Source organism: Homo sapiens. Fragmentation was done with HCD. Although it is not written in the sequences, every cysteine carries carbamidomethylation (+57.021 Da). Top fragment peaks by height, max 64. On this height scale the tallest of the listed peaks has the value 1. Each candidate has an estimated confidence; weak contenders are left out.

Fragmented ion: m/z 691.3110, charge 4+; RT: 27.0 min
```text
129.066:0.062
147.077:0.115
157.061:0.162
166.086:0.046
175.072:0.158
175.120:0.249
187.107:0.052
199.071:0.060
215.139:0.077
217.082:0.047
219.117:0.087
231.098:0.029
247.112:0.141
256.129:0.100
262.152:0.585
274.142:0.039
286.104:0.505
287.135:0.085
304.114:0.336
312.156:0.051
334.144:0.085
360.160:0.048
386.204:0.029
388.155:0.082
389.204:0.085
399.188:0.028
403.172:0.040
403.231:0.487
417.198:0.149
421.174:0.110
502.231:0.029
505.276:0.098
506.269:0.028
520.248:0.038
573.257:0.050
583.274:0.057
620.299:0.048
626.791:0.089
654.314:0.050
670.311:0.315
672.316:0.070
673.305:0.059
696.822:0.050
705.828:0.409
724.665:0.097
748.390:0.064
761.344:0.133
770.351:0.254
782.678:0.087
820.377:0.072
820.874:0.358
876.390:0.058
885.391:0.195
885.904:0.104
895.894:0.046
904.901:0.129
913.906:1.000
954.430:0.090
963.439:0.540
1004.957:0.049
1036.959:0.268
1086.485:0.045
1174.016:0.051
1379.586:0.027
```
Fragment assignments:
175.120 → y1 +R
262.152 → y2 +S
505.276 → y4 +KD
620.299 → y5 +D
748.390 → y6 +K
583.274 → y10++
626.791 → y11++ +S
670.311 → y12++ +S
705.828 → y13++ +A
770.351 → y14++ +E
820.874 → y15++ +T
885.391 → y16++ +E
913.906 → y17++ +G
963.439 → y18++ +V
1036.959 → y19++ +M[+15.9949]
1086.485 → y20++ +V
724.665 → y20+++
782.678 → y22+++ +SS
820.377 → y23+++ +I
175.072 → b2 +SS
304.114 → b3 +E
417.198 → b4 +I
696.822 → y13-H2O++
761.344 → y14-H2O++
876.390 → y16-H2O++
904.901 → y17-H2O++
954.430 → y18-H2O++
1004.957 → y19-CH4SO++
157.061 → b2-H2O
286.104 → b3-H2O
399.188 → b4-H2O
573.257 → b6-H2O
672.316 → b7-H2O
147.077 → a2
389.204 → a4
187.107 → internal SV
199.071 → internal SE-H2O
217.082 → internal SE
219.117 → internal VM[+15.9949]-CO
231.098 → internal ET
247.112 → internal VM[+15.9949]
256.129 → internal SSV-H2O
274.142 → internal SSV
334.144 → internal SVM[+15.9949]
421.174 → internal SSVM[+15.9949]
Sequence: SSEISSVM[+15.9949]VGETEASSSSQDKDKDSR
Confidence: fairly high
Close rivals: none
Modified residues: oxidation on M8 | Chemical formula: C107H180N32O51S | Precursor mass error: -1.7 ppm | Share of listed intensity explained: 84% | Backbone bonds with an ion: 19 of 25 | Taxon: Homo sapiens